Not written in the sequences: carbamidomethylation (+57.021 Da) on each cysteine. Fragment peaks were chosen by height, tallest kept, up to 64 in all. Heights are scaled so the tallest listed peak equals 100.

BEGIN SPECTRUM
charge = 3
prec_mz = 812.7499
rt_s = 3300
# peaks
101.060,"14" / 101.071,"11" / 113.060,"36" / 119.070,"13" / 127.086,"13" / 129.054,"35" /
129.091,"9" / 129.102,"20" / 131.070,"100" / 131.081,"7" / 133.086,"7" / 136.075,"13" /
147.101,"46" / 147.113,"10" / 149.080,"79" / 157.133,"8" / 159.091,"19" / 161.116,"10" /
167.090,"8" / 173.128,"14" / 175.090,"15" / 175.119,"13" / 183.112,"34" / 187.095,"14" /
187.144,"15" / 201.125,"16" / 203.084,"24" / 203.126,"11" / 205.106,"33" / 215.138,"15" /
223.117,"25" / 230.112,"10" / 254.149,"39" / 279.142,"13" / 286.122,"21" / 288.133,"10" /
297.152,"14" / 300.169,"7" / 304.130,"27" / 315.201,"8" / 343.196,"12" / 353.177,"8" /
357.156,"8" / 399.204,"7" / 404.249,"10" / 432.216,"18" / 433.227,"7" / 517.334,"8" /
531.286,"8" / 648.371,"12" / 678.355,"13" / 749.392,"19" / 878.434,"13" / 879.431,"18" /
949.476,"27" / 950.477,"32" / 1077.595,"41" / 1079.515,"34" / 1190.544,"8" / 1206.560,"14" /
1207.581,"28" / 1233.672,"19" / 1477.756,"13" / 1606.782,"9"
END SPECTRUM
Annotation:
147.113: y1 +K
404.249: y3 +KE
517.334: y4 +L
648.371: y5 +M
1077.595: y10
1233.672: y12 +GV
1477.756: y14 +DE
1606.782: y15 +E
201.125: b2 +LS
343.196: b4 +AA
531.286: b6 +ST
129.102: y1-H2O
183.112: b2-H2O
254.149: b3-H2O
173.128: a2
315.201: a4
230.112: internal SAA
159.091: imm. W
Shortlist:
1. LSAASTWLEDEGVGATTVMLKEK (0.99)
PTMs: none
Molecular formula: C106H174N26O37S
Theoretical neutral mass: 2435.2254 Da
Mass error: +1.0 ppm
Bonds covered: 11 of 22
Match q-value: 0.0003
Protein: Hypoxia up-regulated protein 1 (HYOU1, Q9Y4L1)
Organism: Homo sapiens
Order not shown by the fragments: L1-S2, S5-T6, W7-L8, D10-E11, G12-V13, G14-V18, K21-E22

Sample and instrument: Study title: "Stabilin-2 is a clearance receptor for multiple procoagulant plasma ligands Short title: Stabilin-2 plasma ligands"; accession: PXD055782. Species of origin: Homo sapiens. Recorded for this sample: material: cultured cells incubated with human plasma; treatment: human plasma and biotin (TurboID proximity labeling); extract: streptavidin pull-down of biotinylated proteins. The protein sample was treated with trypsin for digestion. Data were collected with HCD fragmentation on Q Exactive.